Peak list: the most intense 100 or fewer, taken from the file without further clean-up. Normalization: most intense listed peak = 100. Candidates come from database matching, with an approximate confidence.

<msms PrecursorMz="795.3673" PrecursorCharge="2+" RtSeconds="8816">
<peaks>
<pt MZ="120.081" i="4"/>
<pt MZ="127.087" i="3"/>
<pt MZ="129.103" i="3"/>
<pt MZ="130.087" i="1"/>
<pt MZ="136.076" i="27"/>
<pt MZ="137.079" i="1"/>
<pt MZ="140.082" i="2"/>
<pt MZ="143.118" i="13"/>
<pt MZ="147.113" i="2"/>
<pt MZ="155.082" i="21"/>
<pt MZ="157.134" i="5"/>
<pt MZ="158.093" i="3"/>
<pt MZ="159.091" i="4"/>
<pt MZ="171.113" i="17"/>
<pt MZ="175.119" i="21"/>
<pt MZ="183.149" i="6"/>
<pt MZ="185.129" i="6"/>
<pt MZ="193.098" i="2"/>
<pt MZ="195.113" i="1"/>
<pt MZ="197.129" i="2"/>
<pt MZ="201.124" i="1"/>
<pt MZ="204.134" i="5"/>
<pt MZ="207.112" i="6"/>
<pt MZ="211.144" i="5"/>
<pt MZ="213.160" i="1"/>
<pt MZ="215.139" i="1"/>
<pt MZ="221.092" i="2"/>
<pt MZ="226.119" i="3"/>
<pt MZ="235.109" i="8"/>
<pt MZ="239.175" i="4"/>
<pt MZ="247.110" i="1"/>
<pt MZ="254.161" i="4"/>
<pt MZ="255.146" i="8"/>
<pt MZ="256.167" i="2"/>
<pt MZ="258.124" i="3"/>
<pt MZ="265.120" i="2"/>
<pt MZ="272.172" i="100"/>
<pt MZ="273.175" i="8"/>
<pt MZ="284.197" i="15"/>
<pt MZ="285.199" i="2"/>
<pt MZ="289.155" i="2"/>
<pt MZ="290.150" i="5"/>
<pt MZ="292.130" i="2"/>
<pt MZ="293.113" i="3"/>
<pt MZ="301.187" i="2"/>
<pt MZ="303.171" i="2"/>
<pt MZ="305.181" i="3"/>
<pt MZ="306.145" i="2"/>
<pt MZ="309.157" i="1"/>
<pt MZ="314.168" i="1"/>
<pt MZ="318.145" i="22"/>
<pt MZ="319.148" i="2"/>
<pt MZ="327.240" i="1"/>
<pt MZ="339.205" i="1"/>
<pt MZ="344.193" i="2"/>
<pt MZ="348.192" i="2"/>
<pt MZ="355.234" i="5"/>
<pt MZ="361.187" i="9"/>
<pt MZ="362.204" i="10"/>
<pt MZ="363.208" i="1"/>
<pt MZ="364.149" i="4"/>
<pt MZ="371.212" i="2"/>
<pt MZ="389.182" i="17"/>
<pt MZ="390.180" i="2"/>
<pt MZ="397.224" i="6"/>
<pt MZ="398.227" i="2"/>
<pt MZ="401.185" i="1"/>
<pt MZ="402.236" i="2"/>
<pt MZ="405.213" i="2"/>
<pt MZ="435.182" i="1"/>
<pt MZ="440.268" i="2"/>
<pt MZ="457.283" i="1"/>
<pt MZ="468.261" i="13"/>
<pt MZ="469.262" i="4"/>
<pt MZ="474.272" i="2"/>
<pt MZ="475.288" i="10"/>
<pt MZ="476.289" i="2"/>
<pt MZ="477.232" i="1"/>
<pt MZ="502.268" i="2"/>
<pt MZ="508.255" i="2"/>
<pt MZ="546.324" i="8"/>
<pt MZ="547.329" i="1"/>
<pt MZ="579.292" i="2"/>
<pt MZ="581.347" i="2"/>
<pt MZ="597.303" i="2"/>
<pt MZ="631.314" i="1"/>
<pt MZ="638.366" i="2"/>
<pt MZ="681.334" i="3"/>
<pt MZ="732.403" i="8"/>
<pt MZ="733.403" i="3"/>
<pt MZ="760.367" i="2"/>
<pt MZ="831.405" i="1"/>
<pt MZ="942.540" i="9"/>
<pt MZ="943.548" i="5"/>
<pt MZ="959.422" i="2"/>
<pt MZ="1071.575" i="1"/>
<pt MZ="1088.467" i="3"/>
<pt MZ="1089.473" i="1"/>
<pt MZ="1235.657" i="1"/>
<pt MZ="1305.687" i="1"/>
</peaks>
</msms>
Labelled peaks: 175.12 y1, 272.17 y2, 681.33 y5, 959.42 y7, 1088.47 y8, 155.08 b2, 318.15 b3, 389.18 b4, 502.27 b5, 631.31 b6, 158.09 y1-NH3, 254.16 y2-H2O, 255.15 y2-NH3, 127.09 a2, 290.15 a3, 361.19 a4, 474.27 a5, 157.13 AI-CO internal, 185.13 AI internal, 193.10 GY-CO internal, 207.11 YA-CO internal, 221.09 GY internal, 235.11 YA internal, 265.12 EY-CO internal, 292.13 GYA internal, 293.11 EY internal, 348.19 YAI internal, 405.21 GYAI internal, 477.23 YAIE internal, 120.08 imm. F, 136.08 imm. Y, 137.08 imm. Y isotope, 273.18 y2 isotope, 319.15 b3 isotope, 1089.47 y8 isotope
Proposed peptide: PGYAIEYDFFDPR
Probability correct: 99%
Formula: C76H100N16O22
Share of listed intensity explained: 57%
Bonds covered: 8 of 12
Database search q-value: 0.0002
Protein's organism: Proteus mirabilis
Stretches of unproven order: P1-G2, Y7-D8, F9-D11

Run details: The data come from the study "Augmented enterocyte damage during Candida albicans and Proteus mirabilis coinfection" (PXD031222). Organisms in this study: Candida albicans and Proteus mirabilis HI4320. Digestion was done with trypsin. Tandem mass spectra were obtained on Q Exactive HF.